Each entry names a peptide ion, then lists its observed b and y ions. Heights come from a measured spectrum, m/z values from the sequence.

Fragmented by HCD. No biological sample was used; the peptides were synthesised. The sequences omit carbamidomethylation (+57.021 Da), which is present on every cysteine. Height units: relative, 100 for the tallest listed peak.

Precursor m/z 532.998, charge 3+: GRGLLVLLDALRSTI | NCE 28
132.1019 52 y(1)
249.1634 9 b(5)++
298.6976 24 b(6)++
355.2396 28 b(7)++
411.7816 6 b(8)++
444.7611 8 y(8)++
469.2951 10 b(9)++
476.2827 30 y(4)
497.3195 22 b(5)
504.8137 21 b(10)++
589.3668 31 y(5)
596.3879 93 b(6)
639.4062 19 b(12)++
660.4039 34 y(6)
682.9222 9 b(13)++
709.4719 100 b(7)
733.4461 29 b(14)++
775.4308 97 y(7)
888.5149 32 y(8)
937.5829 7 b(9)
1001.5990 7 y(9)

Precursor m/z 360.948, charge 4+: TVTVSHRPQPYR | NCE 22
175.1190 1 y(1)
201.1234 19 b(2)
218.1212 1 y(3)++
302.1711 1 b(3)
318.5070 2 y(7)+++
330.6768 2 y(5)++
336.1858 1 b(9)+++
338.1823 1 y(2)
347.5177 9 y(8)+++
380.5405 8 y(9)+++
408.7274 5 y(6)++
414.2230 86 y(10)+++
435.2350 4 y(3)
447.2458 28 y(11)+++
477.2568 12 y(7)++
503.7751 1 b(9)++
520.7728 100 y(8)++
563.2936 1 y(4)
570.3071 18 y(9)++
620.8309 9 y(10)++
660.3464 2 y(5)

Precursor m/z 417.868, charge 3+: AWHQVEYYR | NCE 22
169.5948 1 y(2)++
175.1190 10 y(1)
251.1264 8 y(3)++
258.1237 5 b(2)
262.1242 4 b(4)++
311.6584 7 b(5)++
315.6477 1 y(4)++
338.1823 28 y(2)
365.1819 3 y(5)++
376.1797 14 b(6)++
395.1826 8 b(3)
429.2112 1 y(6)++
457.7114 2 b(7)++
497.7407 44 y(7)++
501.2456 100 y(3)
523.2412 17 b(4)
590.7803 55 y(8)++
622.3096 19 b(5)
630.2882 51 y(4)
729.3566 5 y(5)
751.3522 8 b(6)
857.4152 8 y(6)
914.4155 1 b(7)
994.4741 1 y(7)

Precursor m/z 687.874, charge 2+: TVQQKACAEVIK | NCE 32
147.1128 85 y(1)
201.1234 51 b(2)
260.1969 66 y(2)
329.1819 36 b(3)
359.2653 22 y(3)
457.2405 13 b(4)
459.7575 9 y(8)++
488.3079 8 y(4)
508.7451 16 b(9)++
523.7868 5 y(9)++
558.2793 11 b(10)++
559.3450 11 y(5)
587.8161 31 y(10)++
637.3503 18 y(11)++
719.3756 39 y(6)
790.4128 100 y(7)
887.4404 16 b(8)
918.5077 74 y(8)
1016.4830 33 b(9)
1046.5663 48 y(9)
1115.5514 30 b(10)
1174.6249 41 y(10)
1228.6354 7 b(11)

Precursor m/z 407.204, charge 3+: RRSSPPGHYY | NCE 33
157.1084 1 b(2)++
182.0812 9 y(1)
200.6244 1 b(3)++
244.1404 2 b(4)++
292.6668 3 b(5)++
341.1932 10 b(6)++
345.1445 10 y(2)
369.7039 100 b(7)++
438.2334 68 b(8)++
454.2009 16 y(8)++
519.7650 2 b(9)++
636.2776 2 y(5)
733.3304 2 y(6)
738.4006 22 b(7)
907.3945 11 y(8)

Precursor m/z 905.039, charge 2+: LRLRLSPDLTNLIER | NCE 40
175.1190 100 y(1)
270.1924 13 b(2)
304.1616 10 y(2)
383.2765 5 b(3)
417.2456 5 y(3)
476.2903 33 b(8)++
530.3297 10 y(4)
532.8324 2 b(9)++
539.3776 4 b(4)
583.3562 2 b(10)++
640.3777 41 b(11)++
644.3726 7 y(5)
696.9197 16 b(12)++
713.9042 4 y(12)++
739.4937 3 b(6)
745.4203 7 y(6)
753.4617 6 b(13)++
770.4463 10 y(13)++
817.9830 12 b(14)++
836.5465 4 b(7)
858.5043 71 y(7)
951.5734 18 b(8)
973.5313 3 y(8)
1070.5841 22 y(9)
1157.6161 21 y(10)
1165.7052 2 b(10)
1270.7002 22 y(11)
1279.7480 4 b(11)
1634.9589 5 b(14)